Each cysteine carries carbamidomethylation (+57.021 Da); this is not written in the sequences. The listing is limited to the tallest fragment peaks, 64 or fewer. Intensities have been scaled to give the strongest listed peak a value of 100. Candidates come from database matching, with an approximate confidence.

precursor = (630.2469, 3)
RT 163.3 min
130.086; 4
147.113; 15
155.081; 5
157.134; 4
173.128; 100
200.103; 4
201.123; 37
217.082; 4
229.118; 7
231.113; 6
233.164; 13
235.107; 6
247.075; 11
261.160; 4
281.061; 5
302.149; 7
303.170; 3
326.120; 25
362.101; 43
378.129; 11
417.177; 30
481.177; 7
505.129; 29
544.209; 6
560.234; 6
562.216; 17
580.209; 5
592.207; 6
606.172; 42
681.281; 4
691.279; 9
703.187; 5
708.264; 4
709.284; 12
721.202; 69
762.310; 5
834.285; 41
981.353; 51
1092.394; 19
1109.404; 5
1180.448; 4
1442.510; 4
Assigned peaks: y1+ +K at 147.113; y5+ at 721.202; y6+ +L at 834.285; y7+ +F at 981.353; y8+ +Q at 1109.404; y9+ +A at 1180.448; y11+ +DF at 1442.510; b2+ +TV at 201.123; b5+ +MDD at 562.216; b6+ +F at 709.284; y1-NH3+ at 130.086; y5-H2O+ at 703.187; y8-NH3+ at 1092.394; b5-H2O+ at 544.209; b6-H2O+ at 691.279; b7-H2O+ at 762.310; a2+ at 173.128; int. AQ at 200.103; int. FL-CO at 233.164; int. MD at 247.075; int. FL at 261.160; int. MDD at 362.101; int. DDF at 378.129
Suggested sequence: TVMDDFAQFLDTCCK, carrying a calcium ion in place of two protons (+37.947 Da) at an undetermined site, high, 90%
Observed mass: 1887.719 Da

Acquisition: The proteins were cleaved with trypsin. The measurements were made on Q Exactive Plus.